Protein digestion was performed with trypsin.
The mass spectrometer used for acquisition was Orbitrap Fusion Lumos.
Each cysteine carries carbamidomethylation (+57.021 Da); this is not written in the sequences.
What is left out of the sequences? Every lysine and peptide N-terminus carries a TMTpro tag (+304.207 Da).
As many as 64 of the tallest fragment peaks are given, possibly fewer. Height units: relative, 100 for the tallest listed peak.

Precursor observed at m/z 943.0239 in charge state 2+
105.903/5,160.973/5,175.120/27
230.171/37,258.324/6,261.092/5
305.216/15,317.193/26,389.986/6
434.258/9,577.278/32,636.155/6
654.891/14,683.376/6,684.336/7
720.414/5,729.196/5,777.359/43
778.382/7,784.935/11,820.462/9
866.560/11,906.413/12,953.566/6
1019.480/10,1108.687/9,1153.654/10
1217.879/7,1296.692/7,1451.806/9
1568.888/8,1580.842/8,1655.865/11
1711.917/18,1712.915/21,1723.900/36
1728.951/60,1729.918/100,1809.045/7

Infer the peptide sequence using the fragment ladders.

The precursor appears at m/z 943.0239 with charge 2+; its neutral mass is 1884.033 Da.

y ladder as read from the C-terminus, with water plus a proton (19.018) as the base:
y1 175.120: +156.102 = R
y3 317.193: +142.073 = maybe A + A
y5 577.278: +260.085 = possibly E + M (order not shown)
y7 777.359: +200.081 = possibly A + E (order not shown)
y8 906.413: +129.054 = E
y9 1019.480: +113.067 = L/I
From the final y ion to the whole peptide (MH+): 865.56 = possibly E + K(+304.21), after taking off the terminal +304.21 (order not shown)

From a start of one proton (1.007), the b ions read from the N-terminal end:
b1 434.258: +433.251 = E with the terminal +304.21
b2 866.560: +432.302 = K(+304.21)
b4 1108.687: +242.127 = possibly E + L/I (order not shown)

These steps get as far as EKLE[gap 200.081][gap 260.085][gap 142.073]R, leaving the gaps open. Leu and Ile weigh the same, so both are written L.

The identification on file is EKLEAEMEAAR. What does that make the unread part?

AE accounts for the 200.081 gap (calc. 200.080).
ME accounts for the 260.085 gap (calc. 260.083).
AA accounts for the 142.073 gap (calc. 142.074).
Calculated mass 1884.027 Da; observed 1884.033 Da.

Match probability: 99%
Assigned peaks:
* 777.359 = y7
* 577.278 = y5
* 175.120 = y1
* 317.193 = y3
* 305.216 = cleaved tag
* 654.891 = b6^2
* 906.413 = y8
* 784.935 = b8^2
* 866.560 = b2
* 1019.480 = y9
* 434.258 = b1
* 1108.687 = b4
* 820.462 = b9^2
* 1451.806 = y10
* 720.414 = b7^2